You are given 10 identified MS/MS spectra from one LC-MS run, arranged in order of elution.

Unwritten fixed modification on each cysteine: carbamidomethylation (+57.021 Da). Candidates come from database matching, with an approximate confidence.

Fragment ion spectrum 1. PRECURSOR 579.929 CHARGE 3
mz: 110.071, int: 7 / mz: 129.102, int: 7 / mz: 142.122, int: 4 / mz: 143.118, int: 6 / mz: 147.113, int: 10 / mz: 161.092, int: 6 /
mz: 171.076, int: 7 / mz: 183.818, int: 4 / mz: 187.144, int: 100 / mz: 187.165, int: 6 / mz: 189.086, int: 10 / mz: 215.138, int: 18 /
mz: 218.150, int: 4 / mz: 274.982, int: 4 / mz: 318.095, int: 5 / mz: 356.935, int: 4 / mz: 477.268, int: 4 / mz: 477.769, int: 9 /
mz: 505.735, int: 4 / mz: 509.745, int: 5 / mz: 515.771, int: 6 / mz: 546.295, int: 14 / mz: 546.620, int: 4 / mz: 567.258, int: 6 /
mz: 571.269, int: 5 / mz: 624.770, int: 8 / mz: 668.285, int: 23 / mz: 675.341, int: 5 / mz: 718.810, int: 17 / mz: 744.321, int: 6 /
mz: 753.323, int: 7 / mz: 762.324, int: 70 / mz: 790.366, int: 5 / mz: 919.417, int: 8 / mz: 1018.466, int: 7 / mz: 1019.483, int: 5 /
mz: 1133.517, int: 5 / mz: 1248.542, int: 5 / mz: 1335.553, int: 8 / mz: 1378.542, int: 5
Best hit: TLSTSDDVEDRENEK
Assignment confidence: 99%
Close rivals: none close
Calculated monoisotopic mass: 1736.7701 Da; Matched intensity: 77%; Precursor neutral mass: 1736.765 Da; Order not fixed by the main ion series: T1-L2, R11-E14
Interpreted peaks: 129.10 y(1)-H2O | 147.11 y(1) | 161.09 int(ST-CO) | 171.08 int(ST-H2O) | 187.14 a(2) | 189.09 int(ST) | 215.14 b(2) | 318.10 int(SDD) | 509.75 y(8) 2+ | 567.26 y(9) 2+ | 624.77 y(10) 2+ | 668.29 y(11) 2+ | 675.34 y(5) | 718.81 y(12) 2+ | 753.32 y(13)-H2O 2+ | 762.32 y(13) 2+ | 790.37 y(6) | 919.42 y(7) | 1018.47 y(8) | 1133.52 y(9) | 1248.54 y(10) | 1335.55 y(11)

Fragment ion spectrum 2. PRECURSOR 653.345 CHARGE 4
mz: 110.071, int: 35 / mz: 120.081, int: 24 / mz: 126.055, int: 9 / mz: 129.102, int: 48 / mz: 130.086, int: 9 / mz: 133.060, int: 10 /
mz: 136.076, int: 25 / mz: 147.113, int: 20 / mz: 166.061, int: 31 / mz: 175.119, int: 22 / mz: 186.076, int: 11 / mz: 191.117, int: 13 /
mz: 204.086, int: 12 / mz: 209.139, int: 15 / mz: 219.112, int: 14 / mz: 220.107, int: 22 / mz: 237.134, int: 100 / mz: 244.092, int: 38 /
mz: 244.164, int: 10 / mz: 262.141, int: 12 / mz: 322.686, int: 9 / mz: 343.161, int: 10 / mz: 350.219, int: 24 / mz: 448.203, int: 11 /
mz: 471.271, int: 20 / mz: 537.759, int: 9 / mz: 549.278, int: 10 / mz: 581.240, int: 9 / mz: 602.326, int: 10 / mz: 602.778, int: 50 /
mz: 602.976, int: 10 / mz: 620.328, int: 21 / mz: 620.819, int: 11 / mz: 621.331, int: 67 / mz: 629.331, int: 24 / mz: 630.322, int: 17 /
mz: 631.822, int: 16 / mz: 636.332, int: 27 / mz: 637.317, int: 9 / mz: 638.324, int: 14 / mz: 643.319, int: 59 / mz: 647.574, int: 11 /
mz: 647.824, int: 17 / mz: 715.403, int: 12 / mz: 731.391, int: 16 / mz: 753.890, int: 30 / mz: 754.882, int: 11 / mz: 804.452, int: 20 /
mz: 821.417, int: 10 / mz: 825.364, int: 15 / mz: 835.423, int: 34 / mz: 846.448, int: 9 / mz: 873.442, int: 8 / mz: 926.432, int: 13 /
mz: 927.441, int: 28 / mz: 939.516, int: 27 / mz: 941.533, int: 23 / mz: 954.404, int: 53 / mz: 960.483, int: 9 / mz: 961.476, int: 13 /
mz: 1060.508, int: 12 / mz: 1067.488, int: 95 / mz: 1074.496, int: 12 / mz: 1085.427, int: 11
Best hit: NRLPSVHPHHSMLYPLSHGFRK
Assignment confidence: 90%
Close rivals: none close
Calculated monoisotopic mass: 2609.3550 Da; Matched intensity: 25%; Precursor neutral mass: 2609.351 Da; Order not fixed by the main ion series: N1-H7, P8-S11, M12-L13, P15-L16, H18-R21
Interpreted peaks: 110.07 immonium H | 120.08 immonium F | 129.10 y(1)-H2O | 130.09 y(1)-NH3 | 136.08 immonium Y | 147.11 y(1) | 322.69 y(5) 2+ | 471.27 y(8) 2+ | 602.98 y(15) 3+ | 631.82 b(11) 2+ | 731.39 y(6) | 753.89 b(13) 2+ | 804.45 b(7) | 835.42 b(14) 2+ | 846.45 y(14)-H2O 2+ | 941.53 y(8)

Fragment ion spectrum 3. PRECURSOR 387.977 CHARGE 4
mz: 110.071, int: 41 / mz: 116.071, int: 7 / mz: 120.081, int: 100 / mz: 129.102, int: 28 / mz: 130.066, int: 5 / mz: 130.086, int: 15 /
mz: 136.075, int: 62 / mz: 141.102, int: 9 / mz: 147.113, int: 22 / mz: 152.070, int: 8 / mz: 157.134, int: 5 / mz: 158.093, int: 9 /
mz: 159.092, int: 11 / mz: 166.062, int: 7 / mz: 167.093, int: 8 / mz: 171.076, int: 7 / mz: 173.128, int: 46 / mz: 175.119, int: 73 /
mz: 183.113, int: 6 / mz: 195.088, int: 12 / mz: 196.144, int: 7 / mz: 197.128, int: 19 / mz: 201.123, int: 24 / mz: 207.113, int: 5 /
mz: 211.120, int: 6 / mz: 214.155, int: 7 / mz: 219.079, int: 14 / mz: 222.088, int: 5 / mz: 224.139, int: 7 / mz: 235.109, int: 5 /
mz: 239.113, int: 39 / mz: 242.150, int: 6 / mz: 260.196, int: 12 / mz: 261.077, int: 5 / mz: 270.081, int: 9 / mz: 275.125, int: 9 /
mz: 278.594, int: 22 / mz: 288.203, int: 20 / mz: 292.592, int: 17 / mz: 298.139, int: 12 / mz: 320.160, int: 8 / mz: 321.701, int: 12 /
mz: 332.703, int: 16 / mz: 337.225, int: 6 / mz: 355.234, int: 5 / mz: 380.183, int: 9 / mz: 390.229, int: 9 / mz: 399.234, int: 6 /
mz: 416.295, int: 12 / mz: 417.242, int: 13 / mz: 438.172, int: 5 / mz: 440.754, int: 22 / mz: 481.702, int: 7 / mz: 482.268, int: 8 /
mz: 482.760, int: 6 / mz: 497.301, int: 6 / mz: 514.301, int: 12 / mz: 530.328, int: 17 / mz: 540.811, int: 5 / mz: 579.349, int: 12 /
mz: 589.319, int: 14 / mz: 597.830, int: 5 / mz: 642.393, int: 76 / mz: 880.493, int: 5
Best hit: QLLNSITHPEIRK
Assignment confidence: 98%
Close rivals: none close
Calculated monoisotopic mass: 1547.8784 Da; Matched intensity: 30%; Precursor neutral mass: 1547.879 Da; Order not fixed by the main ion series: Q1-L2, P9-E10, I11-R12
Interpreted peaks: 110.07 immonium H | 129.10 y(1)-H2O | 130.09 y(1)-NH3 | 147.11 y(1) | 214.16 a(2) | 224.14 b(2)-H2O | 242.15 b(2) | 321.70 y(5) 2+ | 337.23 b(3)-H2O | 355.23 b(3) | 390.23 y(6) 2+ | 399.23 int(EIR) | 416.30 y(3) | 440.75 y(7) 2+ | 497.30 y(8) 2+ | 540.81 y(9) 2+ | 589.32 y(10)-NH3 2+ | 597.83 y(10) 2+ | 642.39 y(5) | 880.49 y(7)

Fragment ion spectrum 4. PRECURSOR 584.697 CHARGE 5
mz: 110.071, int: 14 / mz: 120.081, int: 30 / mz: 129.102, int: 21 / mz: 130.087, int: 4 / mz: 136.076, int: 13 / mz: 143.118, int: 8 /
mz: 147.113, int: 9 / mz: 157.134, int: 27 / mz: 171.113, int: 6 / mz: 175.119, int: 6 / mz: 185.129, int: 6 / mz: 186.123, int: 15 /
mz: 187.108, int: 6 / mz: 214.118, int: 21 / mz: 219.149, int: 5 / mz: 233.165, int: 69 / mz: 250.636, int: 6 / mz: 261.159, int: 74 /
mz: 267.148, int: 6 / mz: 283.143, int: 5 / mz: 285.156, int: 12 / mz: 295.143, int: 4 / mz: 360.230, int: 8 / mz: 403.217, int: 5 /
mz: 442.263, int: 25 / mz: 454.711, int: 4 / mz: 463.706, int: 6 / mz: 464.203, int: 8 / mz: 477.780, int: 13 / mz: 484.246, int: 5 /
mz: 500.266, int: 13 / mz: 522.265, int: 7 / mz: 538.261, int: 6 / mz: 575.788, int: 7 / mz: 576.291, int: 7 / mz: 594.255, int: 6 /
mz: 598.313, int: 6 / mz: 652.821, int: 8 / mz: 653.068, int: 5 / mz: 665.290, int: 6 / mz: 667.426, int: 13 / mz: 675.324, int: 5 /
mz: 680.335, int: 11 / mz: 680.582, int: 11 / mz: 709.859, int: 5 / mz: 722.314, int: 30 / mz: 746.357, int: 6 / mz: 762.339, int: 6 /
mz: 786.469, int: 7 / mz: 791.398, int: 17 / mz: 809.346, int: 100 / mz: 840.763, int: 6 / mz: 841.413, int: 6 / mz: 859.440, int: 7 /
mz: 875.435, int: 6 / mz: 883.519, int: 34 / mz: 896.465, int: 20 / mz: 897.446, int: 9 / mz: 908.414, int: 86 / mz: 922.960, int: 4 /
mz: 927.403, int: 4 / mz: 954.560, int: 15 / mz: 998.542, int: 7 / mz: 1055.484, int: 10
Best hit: ALQSPEHHIDPIYEDRVYQKPPMR
Assignment confidence: 90%
Close rivals: none close
Calculated monoisotopic mass: 2918.4497 Da; Matched intensity: 16%; Precursor neutral mass: 2918.449 Da; Order not fixed by the main ion series: A1-L2, P5-D10, P11-I12, E14-K20, P22-M23
Interpreted peaks: 110.07 immonium H | 136.08 immonium Y | 157.13 a(2) | 175.12 y(1) | 185.13 b(2) | 250.64 y(4) 2+ | 403.22 y(3) | 500.27 y(4) | 522.27 y(21) 5+ | 709.86 y(11) 2+ | 746.36 b(7)-NH3 | 791.40 y(12) 2+ | 840.76 y(20) 3+ | 896.47 y(14) 2+

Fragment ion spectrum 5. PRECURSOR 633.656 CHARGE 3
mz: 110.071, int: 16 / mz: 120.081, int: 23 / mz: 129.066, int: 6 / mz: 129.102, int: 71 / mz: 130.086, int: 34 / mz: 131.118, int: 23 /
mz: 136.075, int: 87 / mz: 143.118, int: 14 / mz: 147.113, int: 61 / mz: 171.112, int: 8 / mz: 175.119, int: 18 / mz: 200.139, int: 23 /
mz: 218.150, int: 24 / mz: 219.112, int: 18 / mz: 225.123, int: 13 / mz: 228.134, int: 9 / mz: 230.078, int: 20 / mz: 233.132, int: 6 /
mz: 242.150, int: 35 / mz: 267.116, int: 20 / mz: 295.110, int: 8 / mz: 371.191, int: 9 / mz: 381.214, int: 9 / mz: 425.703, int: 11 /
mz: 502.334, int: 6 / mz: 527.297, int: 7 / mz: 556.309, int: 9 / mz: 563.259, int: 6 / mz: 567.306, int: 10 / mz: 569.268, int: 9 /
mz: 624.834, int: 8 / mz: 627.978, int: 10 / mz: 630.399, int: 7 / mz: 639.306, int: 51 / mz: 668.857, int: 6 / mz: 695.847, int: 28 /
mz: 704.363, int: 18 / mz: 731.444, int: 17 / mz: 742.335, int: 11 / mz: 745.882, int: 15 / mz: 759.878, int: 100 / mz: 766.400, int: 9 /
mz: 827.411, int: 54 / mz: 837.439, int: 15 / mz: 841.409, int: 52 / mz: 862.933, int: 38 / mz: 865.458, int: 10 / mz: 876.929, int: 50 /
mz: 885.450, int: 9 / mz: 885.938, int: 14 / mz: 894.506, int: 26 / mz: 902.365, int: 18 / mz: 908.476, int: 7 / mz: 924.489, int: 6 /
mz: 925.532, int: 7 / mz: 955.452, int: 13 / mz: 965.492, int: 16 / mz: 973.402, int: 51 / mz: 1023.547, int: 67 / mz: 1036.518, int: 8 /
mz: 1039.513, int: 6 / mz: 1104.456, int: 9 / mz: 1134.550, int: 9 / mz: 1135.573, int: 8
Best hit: GAYRDCLGRLDLQYAK
Assignment confidence: 90%
Close rivals: none close
Calculated monoisotopic mass: 1897.9469 Da; Matched intensity: 45%; Precursor neutral mass: 1897.946 Da; Order not fixed by the main ion series: G1-A2, Y3-D5, C6-D11
Interpreted peaks: 129.07 b(2) | 129.10 y(1)-H2O | 130.09 y(1)-NH3 | 136.08 immonium Y | 147.11 y(1) | 200.14 y(2)-H2O | 218.15 y(2) | 381.21 y(3) | 563.26 b(5) | 627.98 prec-NH3 3+ | 639.31 b(11) 2+ | 668.86 y(11) 2+ | 695.85 b(12) 2+ | 759.88 b(13) 2+ | 841.41 b(14) 2+ | 876.93 b(15) 2+

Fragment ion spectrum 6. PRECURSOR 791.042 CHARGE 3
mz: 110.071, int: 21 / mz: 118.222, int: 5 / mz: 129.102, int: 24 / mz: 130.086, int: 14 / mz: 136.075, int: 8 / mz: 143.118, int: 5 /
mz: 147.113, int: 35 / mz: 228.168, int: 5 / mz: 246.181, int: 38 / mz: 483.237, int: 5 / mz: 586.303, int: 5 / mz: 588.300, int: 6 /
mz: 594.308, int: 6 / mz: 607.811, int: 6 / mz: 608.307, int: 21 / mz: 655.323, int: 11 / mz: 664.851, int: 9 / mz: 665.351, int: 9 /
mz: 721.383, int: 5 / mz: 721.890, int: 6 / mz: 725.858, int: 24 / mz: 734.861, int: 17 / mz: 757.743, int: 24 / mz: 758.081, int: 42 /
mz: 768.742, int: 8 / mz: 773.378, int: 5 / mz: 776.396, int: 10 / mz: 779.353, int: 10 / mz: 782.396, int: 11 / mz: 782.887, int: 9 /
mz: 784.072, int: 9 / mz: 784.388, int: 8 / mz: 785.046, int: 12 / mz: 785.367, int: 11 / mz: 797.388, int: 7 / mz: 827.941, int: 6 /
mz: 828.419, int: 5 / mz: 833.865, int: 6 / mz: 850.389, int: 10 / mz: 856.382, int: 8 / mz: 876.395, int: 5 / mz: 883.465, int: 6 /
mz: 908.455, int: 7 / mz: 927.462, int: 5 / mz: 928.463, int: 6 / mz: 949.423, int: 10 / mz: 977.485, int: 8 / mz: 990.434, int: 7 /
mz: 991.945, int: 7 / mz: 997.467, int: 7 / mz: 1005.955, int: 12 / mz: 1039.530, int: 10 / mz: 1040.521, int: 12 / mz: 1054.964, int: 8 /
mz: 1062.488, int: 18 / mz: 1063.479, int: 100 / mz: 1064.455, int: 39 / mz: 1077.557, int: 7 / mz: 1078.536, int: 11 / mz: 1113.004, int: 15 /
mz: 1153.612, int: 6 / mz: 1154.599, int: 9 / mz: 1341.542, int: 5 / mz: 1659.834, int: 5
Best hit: RYICGEAPDYDRSQWLDVK
Assignment confidence: 90%
Close rivals: none close
Calculated monoisotopic mass: 2370.1063 Da; Matched intensity: 44%; Precursor neutral mass: 2370.104 Da; Order not fixed by the main ion series: R1-E6, P8-D9, Y10-Q14
Interpreted peaks: 129.10 y(1)-H2O | 130.09 y(1)-NH3 | 136.08 immonium Y | 147.11 y(1) | 246.18 y(2) | 655.32 y(10) 2+ | 779.35 b(6) | 785.05 prec-H2O 3+ | 785.37 prec-NH3 3+ | 850.39 b(7) | 856.38 b(14) 2+ | 949.42 b(15) 2+ | 997.47 b(16)-NH3 2+ | 1005.96 b(16) 2+ | 1054.96 b(17)-NH3 2+ | 1062.49 b(9) | 1063.48 b(17) 2+ | 1113.00 b(18) 2+

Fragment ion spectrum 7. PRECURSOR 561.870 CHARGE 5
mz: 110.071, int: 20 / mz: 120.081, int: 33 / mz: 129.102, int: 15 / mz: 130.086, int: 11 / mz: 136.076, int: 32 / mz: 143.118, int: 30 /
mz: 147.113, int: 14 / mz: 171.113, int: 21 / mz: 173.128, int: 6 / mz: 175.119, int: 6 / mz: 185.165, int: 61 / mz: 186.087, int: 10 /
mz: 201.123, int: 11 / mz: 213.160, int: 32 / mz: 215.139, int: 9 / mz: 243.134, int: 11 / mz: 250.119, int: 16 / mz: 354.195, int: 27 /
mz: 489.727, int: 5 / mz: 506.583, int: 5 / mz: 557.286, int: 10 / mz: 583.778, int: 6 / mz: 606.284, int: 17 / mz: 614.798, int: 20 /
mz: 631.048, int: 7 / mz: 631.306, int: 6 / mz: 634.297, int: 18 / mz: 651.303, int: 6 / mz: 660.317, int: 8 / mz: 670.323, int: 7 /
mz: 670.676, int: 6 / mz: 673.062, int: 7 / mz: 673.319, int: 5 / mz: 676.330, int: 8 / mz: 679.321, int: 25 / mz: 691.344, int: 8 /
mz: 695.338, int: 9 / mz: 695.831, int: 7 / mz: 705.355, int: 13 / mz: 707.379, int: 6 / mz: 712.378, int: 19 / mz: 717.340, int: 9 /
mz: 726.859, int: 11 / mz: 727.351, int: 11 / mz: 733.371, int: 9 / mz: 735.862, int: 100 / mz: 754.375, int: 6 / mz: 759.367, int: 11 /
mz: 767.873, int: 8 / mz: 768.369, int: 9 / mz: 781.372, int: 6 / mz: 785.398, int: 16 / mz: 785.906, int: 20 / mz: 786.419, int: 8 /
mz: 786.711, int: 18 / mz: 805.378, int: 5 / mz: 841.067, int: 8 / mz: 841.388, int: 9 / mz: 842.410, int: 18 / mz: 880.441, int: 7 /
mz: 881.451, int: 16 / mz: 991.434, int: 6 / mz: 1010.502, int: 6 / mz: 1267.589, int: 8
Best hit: VANYCSTHLLEHITTNEDFRAADK
Assignment confidence: 90%
Close rivals: none close
Calculated monoisotopic mass: 2804.3188 Da; Matched intensity: 34%; Precursor neutral mass: 2804.314 Da; Order not fixed by the main ion series: V1-A2, S6-T7, H8-L9, L10-E11, H12-I13, T15-D18, F19-D23
Interpreted peaks: 110.07 immonium H | 120.08 immonium F | 129.10 y(1)-H2O | 130.09 y(1)-NH3 | 136.08 immonium Y | 143.12 a(2) | 147.11 y(1) | 171.11 b(2) | 354.20 y(6) 2+ | 506.58 y(13) 3+ | 583.78 y(10) 2+ | 634.30 y(11) 2+ | 670.68 y(17) 3+ | 707.38 y(6) | 733.37 y(19) 3+ | 759.37 y(13) 2+ | 786.71 y(20) 3+ | 805.38 y(7)-NH3 | 841.07 y(21) 3+ | 880.44 y(15) 2+ | 1267.59 y(11)

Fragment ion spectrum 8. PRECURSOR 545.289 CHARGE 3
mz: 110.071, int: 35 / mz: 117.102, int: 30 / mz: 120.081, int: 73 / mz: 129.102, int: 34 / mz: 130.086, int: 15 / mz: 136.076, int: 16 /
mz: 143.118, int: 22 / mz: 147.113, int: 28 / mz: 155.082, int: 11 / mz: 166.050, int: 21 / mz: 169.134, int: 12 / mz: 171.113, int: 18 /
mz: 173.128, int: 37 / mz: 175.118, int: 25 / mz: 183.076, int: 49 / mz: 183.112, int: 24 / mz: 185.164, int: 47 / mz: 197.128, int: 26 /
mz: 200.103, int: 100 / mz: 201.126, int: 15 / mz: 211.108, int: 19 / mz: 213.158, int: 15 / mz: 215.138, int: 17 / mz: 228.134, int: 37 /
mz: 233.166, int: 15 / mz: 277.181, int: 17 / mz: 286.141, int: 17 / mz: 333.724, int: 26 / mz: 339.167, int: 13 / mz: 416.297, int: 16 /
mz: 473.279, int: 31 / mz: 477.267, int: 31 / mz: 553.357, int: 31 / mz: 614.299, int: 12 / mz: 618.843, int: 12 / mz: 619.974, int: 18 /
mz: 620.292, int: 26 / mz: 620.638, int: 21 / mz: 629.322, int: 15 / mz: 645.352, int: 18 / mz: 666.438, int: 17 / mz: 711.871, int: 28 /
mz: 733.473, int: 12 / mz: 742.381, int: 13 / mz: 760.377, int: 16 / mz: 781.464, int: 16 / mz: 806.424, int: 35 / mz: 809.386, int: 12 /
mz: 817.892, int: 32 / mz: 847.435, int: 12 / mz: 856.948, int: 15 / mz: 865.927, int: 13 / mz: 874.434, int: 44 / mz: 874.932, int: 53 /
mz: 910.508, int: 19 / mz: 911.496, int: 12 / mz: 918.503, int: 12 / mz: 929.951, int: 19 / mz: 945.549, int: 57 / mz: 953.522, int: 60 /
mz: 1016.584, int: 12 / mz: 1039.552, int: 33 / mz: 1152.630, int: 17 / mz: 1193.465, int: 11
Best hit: GDVSSATAPDLGFLRK
Assignment confidence: 90%
Close rivals: none close
Calculated monoisotopic mass: 1632.8471 Da; Matched intensity: 17%; Precursor neutral mass: 1632.845 Da; Order not fixed by the main ion series: G1-T7, P9-D10, L11-F13, L14-R15
Interpreted peaks: 120.08 immonium F | 129.10 y(1)-H2O | 130.09 y(1)-NH3 | 147.11 y(1) | 416.30 y(3) | 473.28 y(8) 2+ | 733.47 y(6) | 945.55 y(8) | 1016.58 y(9)

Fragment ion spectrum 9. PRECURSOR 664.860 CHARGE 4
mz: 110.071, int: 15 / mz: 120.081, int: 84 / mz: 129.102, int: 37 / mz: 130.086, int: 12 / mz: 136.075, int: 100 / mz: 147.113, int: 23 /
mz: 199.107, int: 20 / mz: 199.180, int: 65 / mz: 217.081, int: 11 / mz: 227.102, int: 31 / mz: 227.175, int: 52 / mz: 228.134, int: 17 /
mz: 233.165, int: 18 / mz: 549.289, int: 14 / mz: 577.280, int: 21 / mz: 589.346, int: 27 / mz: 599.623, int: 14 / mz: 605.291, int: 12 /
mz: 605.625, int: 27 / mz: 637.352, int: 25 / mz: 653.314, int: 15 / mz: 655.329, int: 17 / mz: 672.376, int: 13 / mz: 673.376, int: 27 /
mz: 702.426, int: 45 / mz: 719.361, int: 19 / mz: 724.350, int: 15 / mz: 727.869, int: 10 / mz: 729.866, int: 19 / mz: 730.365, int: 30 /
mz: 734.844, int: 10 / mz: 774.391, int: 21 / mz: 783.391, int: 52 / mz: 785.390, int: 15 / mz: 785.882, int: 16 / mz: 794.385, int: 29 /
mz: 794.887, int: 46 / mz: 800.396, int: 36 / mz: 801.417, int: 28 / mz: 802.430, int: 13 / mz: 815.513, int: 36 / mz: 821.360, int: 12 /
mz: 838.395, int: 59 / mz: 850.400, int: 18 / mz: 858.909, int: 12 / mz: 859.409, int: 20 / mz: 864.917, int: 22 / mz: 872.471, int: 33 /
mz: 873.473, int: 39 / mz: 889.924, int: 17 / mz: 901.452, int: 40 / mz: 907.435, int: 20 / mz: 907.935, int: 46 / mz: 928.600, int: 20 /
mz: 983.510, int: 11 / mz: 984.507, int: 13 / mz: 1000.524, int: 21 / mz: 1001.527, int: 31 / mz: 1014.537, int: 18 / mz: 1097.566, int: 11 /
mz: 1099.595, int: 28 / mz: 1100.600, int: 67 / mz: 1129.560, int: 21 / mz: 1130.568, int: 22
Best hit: FIHLLRSDDPDQQYLILNTARK
Assignment confidence: 90%
Close rivals: none close
Calculated monoisotopic mass: 2655.4133 Da; Matched intensity: 33%; Precursor neutral mass: 2655.411 Da; Order not fixed by the main ion series: F1-D9, P10-D11, N18-R21
Interpreted peaks: 110.07 immonium H | 120.08 immonium F | 129.10 y(1)-H2O | 130.09 y(1)-NH3 | 136.08 immonium Y | 147.11 y(1) | 233.17 a(2) | 549.29 b(9) 2+ | 589.35 y(5) | 655.33 b(11) 2+ | 702.43 y(6) | 719.36 b(12) 2+ | 774.39 b(13)-H2O 2+ | 783.39 b(13) 2+ | 815.51 y(7) | 864.92 b(14) 2+ | 928.60 y(8) | 1097.57 b(9)
Likely also present: KPGM(ox)FFNPEESELDLTYGNRYK, charge 4, m/z 663.56; its peaks: 577.28 b(5) | 724.35 b(6) | 838.40 b(7) | 901.45 y(7) | 1014.54 y(8) | 1129.56 y(9)

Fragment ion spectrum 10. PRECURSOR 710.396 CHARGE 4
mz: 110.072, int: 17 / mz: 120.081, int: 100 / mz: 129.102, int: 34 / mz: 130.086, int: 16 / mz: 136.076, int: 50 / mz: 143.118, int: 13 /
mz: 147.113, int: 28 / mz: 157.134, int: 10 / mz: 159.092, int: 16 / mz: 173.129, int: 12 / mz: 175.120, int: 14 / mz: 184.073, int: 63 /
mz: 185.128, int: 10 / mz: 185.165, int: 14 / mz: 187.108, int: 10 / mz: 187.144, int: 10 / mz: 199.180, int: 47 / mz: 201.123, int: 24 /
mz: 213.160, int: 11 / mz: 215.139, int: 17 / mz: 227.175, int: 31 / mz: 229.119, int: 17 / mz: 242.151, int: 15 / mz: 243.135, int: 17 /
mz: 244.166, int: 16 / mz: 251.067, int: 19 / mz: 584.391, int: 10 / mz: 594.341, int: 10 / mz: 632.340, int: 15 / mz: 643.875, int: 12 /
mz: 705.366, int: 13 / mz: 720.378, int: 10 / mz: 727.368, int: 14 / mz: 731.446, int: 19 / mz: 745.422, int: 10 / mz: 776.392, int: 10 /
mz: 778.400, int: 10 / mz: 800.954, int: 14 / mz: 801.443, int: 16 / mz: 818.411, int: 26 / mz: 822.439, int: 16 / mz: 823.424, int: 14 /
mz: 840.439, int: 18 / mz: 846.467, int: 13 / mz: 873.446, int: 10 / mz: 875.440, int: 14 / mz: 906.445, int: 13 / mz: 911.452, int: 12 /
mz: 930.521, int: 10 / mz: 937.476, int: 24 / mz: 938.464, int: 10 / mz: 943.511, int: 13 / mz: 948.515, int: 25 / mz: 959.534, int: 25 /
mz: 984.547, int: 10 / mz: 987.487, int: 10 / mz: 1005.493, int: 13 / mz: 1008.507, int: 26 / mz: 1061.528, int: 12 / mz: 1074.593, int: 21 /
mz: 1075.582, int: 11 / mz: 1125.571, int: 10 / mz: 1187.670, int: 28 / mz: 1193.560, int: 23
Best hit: SPINVESLLDGLNSLVLDLDFPALRK
Assignment confidence: 90%
Close rivals: none close
Calculated monoisotopic mass: 2837.5539 Da; Matched intensity: 32%; Precursor neutral mass: 2837.555 Da; Order not fixed by the main ion series: S1-S7, D10-G11, N13-L15, D18-L19, P22-R25
Interpreted peaks: 120.08 immonium F | 129.10 y(1)-H2O | 130.09 y(1)-NH3 | 147.11 y(1) | 584.39 y(5) | 594.34 y(10) 2+ | 643.88 y(11) 2+ | 727.37 b(7) | 731.45 y(6) | 800.95 y(14) 2+ | 822.44 b(8)-H2O | 823.42 b(8)-NH3 | 840.44 b(8) | 846.47 y(7) | 943.51 y(17) 2+ | 1074.59 y(9) | 1125.57 b(11) | 1187.67 y(10)

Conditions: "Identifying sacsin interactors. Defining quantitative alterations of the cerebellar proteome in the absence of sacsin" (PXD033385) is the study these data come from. Species listed for the study: Homo sapiens and Mus musculus. Conditions of this sample: strain: C57BL/6; material: cerebellum; genotype: wild type; extract: whole tissue lysate (8 M urea); method: Orbitrap Exploris 480. Proteins were proteolysed with trypsin. Ion dissociation was performed by HCD.